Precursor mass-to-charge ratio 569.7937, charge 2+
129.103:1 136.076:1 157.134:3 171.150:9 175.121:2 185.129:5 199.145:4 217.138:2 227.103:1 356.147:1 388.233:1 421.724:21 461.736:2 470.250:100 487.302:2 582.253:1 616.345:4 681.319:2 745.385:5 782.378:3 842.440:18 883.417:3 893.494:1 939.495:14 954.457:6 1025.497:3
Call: IAATTVDEYR
Posterior probability: 0.90
Chemical formula: C49H79N13O18
Monoisotopic mass: 1137.5666 Da
Mass error: +5.5 ppm
Explained intensity: 13%
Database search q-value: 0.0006
Protein: Iron-only hydrogenase maturation protein HydG (SAMN02745219_01259, A0A1M6ENG3)
Location: 171-180
Measured neutral mass: 1137.573 Da
Peptide ends: one end was not made by the enzyme
Ion assignments:
- 175.121: y1+ +R
- 582.253: y4+ +DEY
- 681.319: y5+ +V
- 782.378: y6+ +T
- 883.417: y7+ +T
- 954.457: y8+ +A
- 1025.497: y9+ +A
- 185.129: b2+ +IA
- 157.134: a2+
- 136.076: Y immonium

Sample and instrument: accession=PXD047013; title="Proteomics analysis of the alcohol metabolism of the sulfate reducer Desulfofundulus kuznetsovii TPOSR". The origin of the sample is Desulfofundulus sp. TPOSR. Recorded for this sample: strain: TPOSR (DSM 110707); genome: GCF_011393055.1; material: cells; treatment: lactate (20 mM) as electron donor; time: mid-exponential phase. Enzyme used for proteolysis: trypsin. Spectra were acquired by HCD fragmentation; the instrument was Orbitrap Exploris 480.